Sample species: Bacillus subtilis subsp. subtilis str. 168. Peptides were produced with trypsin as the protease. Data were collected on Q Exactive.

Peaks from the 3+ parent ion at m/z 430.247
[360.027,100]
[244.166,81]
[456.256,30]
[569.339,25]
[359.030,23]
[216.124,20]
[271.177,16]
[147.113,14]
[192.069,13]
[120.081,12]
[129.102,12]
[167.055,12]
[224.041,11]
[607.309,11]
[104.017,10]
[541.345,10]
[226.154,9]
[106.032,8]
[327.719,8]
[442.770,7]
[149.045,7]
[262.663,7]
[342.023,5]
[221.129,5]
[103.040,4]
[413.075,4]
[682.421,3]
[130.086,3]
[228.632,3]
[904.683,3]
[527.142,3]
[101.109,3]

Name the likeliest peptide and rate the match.
ALRDILTFDPK (confidence 99%)

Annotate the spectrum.
147.113: y1
244.166: y2
607.309: y5
456.256: b4
228.632: b4 2+
569.339: b5
682.421: b6
129.102: y1-H2O
130.086: y1-NH3
226.154: y2-H2O
541.345: a5
120.081: Imm-F

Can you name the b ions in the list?
b4, b5 and b6.